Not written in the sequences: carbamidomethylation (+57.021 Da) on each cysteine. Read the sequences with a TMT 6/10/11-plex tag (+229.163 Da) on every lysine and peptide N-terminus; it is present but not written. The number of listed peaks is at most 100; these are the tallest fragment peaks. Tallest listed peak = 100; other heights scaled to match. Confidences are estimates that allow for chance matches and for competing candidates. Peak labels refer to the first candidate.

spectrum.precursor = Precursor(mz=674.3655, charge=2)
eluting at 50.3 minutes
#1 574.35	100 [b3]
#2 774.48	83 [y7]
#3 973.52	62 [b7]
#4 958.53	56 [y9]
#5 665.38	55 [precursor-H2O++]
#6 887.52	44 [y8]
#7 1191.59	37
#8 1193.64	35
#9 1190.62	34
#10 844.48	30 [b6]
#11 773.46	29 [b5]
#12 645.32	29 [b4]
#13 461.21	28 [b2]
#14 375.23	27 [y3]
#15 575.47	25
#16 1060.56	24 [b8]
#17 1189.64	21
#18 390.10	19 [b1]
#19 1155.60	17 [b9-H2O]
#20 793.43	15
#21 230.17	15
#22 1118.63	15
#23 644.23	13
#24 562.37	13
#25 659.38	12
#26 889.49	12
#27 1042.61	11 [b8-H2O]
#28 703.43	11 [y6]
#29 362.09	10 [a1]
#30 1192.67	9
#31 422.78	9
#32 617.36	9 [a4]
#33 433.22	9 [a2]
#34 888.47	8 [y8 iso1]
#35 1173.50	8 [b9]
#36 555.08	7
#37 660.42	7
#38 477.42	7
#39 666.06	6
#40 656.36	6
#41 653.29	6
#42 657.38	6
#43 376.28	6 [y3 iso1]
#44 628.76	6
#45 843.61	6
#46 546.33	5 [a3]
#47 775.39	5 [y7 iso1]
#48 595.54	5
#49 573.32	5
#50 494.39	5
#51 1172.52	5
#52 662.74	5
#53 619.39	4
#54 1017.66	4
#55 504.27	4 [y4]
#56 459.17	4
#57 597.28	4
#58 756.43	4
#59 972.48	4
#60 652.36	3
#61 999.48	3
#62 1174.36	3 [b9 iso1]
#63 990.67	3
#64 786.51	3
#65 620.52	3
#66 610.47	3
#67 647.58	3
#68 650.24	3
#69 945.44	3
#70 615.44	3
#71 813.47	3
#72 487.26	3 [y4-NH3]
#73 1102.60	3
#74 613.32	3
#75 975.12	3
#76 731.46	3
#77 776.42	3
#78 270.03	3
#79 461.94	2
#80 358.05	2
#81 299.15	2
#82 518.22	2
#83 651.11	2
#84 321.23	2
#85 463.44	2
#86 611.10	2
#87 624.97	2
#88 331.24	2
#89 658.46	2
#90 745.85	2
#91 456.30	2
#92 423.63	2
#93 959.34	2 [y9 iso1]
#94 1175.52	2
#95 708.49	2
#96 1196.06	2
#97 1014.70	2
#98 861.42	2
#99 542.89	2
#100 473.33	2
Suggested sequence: CAIAQAESLR [99%]
Formula: C53[13C]4H99N16[15N]O18S
Calculated monoisotopic mass: 1346.7179 Da
Share of listed intensity explained: 60%
Bonds covered: 9 of 9
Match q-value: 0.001
Order not shown by the fragments: none

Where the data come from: Species of origin: Homo sapiens. Sample details: fraction: 18. Proteolytic enzyme: trypsin. Measured on Orbitrap Fusion Lumos (CID). MS2 resolution: low (0.5 m/z tolerance).